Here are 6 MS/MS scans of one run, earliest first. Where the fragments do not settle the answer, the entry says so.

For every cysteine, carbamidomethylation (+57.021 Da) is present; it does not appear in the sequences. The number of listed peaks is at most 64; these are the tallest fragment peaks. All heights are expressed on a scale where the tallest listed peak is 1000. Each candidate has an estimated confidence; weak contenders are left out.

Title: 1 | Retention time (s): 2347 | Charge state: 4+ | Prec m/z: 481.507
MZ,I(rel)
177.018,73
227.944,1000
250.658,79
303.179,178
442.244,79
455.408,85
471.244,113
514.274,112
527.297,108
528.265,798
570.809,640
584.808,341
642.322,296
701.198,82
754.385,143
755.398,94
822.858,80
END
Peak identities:
| m/z | ion |
|---|---|
| 303.179 | y2 |
| 527.297 | y4 |
| 642.322 | y5 |
| 755.398 | y6 |
| 442.244 | b4 |
| 471.244 | b8^2 |
| 528.265 | b9^2 |
| 584.808 | b10^2 |
| 754.385 | b13^2 |
ID: ARVDVERDNLIDE(-h2o)LQR
Confidence: uncertain, 60%
Alternatives: ARVDVERDNLID(-h2o)ELQR (outside chance, 30%)
The site of the modification is ambiguous.
Precursor neutral mass: 1921.999 Da

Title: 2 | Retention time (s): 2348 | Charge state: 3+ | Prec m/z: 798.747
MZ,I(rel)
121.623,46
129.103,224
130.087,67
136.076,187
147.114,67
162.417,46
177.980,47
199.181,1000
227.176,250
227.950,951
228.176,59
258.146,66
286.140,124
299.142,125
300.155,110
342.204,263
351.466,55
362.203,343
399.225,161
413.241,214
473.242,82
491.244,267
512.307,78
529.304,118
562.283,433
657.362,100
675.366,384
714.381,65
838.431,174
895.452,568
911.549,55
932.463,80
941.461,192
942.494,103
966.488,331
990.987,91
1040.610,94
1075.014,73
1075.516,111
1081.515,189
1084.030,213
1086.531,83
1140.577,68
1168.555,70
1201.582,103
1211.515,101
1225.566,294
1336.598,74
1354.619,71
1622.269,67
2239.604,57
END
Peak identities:
| m/z | ion |
|---|---|
| 147.114 | y1 |
| 362.203 | y3 |
| 491.244 | y4 |
| 562.283 | y5 |
| 675.366 | y6 |
| 838.431 | y7 |
| 895.452 | y8 |
| 966.488 | y9 |
| 1081.515 | y10 |
| 1168.555 | y11 |
| 1225.566 | y12 |
| 941.461 | y18^2 |
| 990.987 | y19^2 |
| 1084.030 | y21^2 |
| 1140.577 | y22^2 |
| 227.176 | b2 |
| 342.204 | b3 |
| 413.241 | b4 |
| 512.307 | b5 |
| 911.549 | b9 |
| 1040.610 | b10 |
| 714.381 | b14^2 |
| 129.103 | y1-H2O |
| 130.087 | y1-NH3 |
| 258.146 | y2-NH3 |
| 473.242 | y4-H2O |
| 657.362 | y6-H2O |
| 1336.598 | y13-NH3 |
| 932.463 | y18-H2O^2 |
| 1075.014 | y21-H2O^2 |
| 1075.516 | y21-NH3^2 |
| 199.181 | a2 |
| 286.140 | DAV internal |
| 300.155 | IDA internal |
| 399.225 | IDAV internal |
| 136.076 | Y immonium |
ID: IIDAVKTGIEQGSDAGYLAESQK at M+1
Confidence: secure, 99%
Molecular formula: C103H169N27O38 | Matched intensity: 78% | Organism: Heterocephalus glaber | Precursor neutral mass: 2393.219 Da (M+1 peak) | Order not shown by the fragments: K6-I9, S21-Q22

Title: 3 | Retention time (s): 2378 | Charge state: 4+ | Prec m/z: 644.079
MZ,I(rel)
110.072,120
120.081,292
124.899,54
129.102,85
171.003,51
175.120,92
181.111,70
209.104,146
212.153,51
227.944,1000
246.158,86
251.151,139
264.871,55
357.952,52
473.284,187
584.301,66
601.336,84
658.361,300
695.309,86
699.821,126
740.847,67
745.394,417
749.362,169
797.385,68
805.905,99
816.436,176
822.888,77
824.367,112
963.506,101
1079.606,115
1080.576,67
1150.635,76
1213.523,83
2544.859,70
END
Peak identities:
| m/z | ion |
|---|---|
| 175.120 | y1 |
| 246.158 | y2 |
| 473.284 | y4 |
| 601.336 | y5 |
| 658.361 | y6 |
| 745.394 | y7 |
| 816.436 | y8 |
| 963.506 | y9 |
| 251.151 | b2 |
| 695.309 | b7 |
| 824.367 | b8 |
| 1213.523 | b11 |
| 699.821 | b13^2 |
| 749.362 | b14^2 |
| 805.905 | b15^2 |
| 740.847 | b14-NH3^2 |
| 797.385 | b15-NH3^2 |
| 110.072 | H immonium |
| 120.081 | F immonium |
ID: LHGSGDQEAW(kyn)QKGVLFASGQNLAR
Confidence: probable, 85%
Alternatives: something else (outside chance, 15%)
Molecular formula: C111H173N35O36 | Matched intensity: 58% | Organism: Heterocephalus glaber | Precursor neutral mass: 2572.287 Da | Order not shown by the fragments: L1-H2, G3-Q7, A9-Q11, K12-G13, N21-L22

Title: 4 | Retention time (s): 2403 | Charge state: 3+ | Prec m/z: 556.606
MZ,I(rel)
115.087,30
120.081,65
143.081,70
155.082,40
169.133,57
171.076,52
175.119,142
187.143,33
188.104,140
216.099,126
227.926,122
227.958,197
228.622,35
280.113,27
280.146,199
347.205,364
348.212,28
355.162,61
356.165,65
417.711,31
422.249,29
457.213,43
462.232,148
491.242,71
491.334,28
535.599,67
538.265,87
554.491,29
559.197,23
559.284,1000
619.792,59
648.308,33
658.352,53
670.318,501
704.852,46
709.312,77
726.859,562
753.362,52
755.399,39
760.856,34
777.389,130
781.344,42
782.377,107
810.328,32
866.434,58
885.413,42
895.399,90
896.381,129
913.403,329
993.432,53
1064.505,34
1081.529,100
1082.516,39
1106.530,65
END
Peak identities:
| m/z | ion |
|---|---|
| 175.119 | y1 |
| 347.205 | y3 |
| 462.232 | y4 |
| 559.284 | y5 |
| 280.146 | y5^2 |
| 658.352 | y6 |
| 755.399 | y7 |
| 619.792 | y11^2 |
| 670.318 | y12^2 |
| 726.859 | y13^2 |
| 777.389 | y14^2 |
| 216.099 | b2 |
| 709.312 | b6 |
| 913.403 | b8 |
| 895.399 | b8-H2O |
| 896.381 | b8-NH3 |
| 993.432 | b9-NH3 |
| 188.104 | a2 |
| 885.413 | a8 |
| 155.082 | GP internal |
| 120.081 | F immonium |
ID: NTLTQEFGPVPDTAR with a sodium ion in place of a proton (+21.982 Da) (unlocalised)
Confidence: probable, 90%
Precursor neutral mass: 1666.796 Da

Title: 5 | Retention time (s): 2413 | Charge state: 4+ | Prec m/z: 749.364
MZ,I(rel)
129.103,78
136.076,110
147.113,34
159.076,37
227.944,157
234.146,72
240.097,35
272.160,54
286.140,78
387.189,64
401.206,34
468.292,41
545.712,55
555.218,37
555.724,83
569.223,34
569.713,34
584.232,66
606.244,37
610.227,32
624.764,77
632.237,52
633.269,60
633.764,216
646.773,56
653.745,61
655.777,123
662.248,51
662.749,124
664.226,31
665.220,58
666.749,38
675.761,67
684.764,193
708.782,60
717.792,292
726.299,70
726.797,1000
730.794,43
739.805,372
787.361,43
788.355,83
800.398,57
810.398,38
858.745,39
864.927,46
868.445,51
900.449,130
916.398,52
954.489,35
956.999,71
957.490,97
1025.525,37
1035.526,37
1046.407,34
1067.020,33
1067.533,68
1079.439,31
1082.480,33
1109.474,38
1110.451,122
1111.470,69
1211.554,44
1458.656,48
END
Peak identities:
| m/z | ion |
|---|---|
| 147.113 | y1 |
| 234.146 | y2 |
| 810.398 | y7 |
| 800.398 | y14^2 |
| 864.927 | y15^2 |
| 900.449 | y16^2 |
| 956.999 | y17^2 |
| 1067.020 | y19^2 |
| 159.076 | b2 |
| 272.160 | b3 |
| 401.206 | b4 |
| 788.355 | b8 |
| 916.398 | b10 |
| 129.103 | y1-H2O |
| 868.445 | y16-CH4SO^2 |
| 136.076 | Y immonium |
ID: TGIEQGSDAGYLAESQKFGELAM(ox)TKESK at M+3
Confidence: probable, 90%
Molecular formula: C127H203N33O48S | Matched intensity: 18% | Organism: Heterocephalus glaber | Precursor neutral mass: 2993.427 Da (M+3 peak) | Order not shown by the fragments: T1-G2, Q5-D8, S15-L21, A22-E26

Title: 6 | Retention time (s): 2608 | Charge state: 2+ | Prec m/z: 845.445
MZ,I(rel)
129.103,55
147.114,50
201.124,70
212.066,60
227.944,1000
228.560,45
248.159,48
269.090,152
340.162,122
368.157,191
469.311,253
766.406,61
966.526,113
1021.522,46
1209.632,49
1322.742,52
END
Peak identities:
| m/z | ion |
|---|---|
| 147.114 | y1 |
| 248.159 | y2 |
| 766.406 | y7 |
| 966.526 | y9 |
| 1209.632 | y11 |
| 1322.742 | y12 |
| 212.066 | b2 |
| 269.090 | b3 |
| 368.157 | b4 |
| 129.103 | y1-H2O |
| 340.162 | a4 |
ID: N(-nh3)NGVIDKSLFSNVATK
Confidence: outside chance, 35%
Alternatives: NN(-nh3)GVIDKSLFSNVATK (outside chance, 35%); something else (outside chance, 30%)
The site of the modification is ambiguous.
Precursor neutral mass: 1688.875 Da

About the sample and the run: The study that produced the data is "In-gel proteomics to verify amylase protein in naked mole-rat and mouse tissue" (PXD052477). The study covers Mus musculus and Heterocephalus glaber. Experimental condition: extract: in-gel tryptic digest. For digestion, trypsin was used. Instrument: Orbitrap Exploris 480, HCD.